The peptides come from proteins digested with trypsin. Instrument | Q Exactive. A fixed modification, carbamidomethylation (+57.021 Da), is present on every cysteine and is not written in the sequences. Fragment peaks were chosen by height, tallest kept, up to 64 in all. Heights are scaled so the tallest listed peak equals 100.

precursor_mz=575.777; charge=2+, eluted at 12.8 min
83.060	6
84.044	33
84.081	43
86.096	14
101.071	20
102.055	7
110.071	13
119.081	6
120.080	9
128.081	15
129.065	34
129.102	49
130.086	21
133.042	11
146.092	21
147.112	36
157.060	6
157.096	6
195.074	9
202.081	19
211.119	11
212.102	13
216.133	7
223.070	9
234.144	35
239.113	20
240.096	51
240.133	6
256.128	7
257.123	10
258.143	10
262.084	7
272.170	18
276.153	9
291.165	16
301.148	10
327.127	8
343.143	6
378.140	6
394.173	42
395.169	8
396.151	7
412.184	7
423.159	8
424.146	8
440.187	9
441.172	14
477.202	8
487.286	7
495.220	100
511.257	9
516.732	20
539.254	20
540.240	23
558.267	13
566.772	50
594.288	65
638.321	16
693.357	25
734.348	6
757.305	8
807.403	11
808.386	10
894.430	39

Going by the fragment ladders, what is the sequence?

From precursor m/z 575.777 and charge 2+, the neutral mass comes to 1149.539 Da.

y series from the C-terminal end, starting value H2O + H+ (19.018):
y1 147.112: +128.094 = K
y2 234.144: +87.032 = S
y3 394.173: +160.029 = C(+57.02)
y4 495.220: +101.047 = T
y5 594.288: +99.068 = V
y6 693.357: +99.069 = V
y7 807.403: +114.046 = N
y8 894.430: +87.027 = S
From: last y ion; to: whole peptide (MH+); difference: 256.12 = perhaps Q + Q

From these steps alone: [gap 256.12]SNVVTCSK.

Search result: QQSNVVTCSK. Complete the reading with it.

Gap 256.12 -> QQ (256.117)
Peptide mass: 1149.545 Da (calculated).

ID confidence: 0.99
Interpreted peaks: 495.22 = y4, 594.29 = y5, 240.10 = b2-NH3, 566.77 = parent-H2O^2, 129.10 = y1-H2O, 84.08 = imm K-NH3, 394.17 = y3, 894.43 = y8, 147.11 = y1, 234.14 = y2, 84.04 = imm Q-NH3, 693.36 = y6, 540.24 = b5-NH3, 130.09 = y1-NH3, 239.11 = b2-H2O, 101.07 = a1, 539.25 = b5-H2O, 202.08 = int SN, 638.32 = b6-H2O, 441.17 = b4-NH3, 807.40 = y7, 133.04 = imm C(cam), 301.15 = int SNV, 257.12 = b2, 440.19 = b4-H2O, 327.13 = b3-NH3, 262.08 = int TC, 216.13 = y2-H2O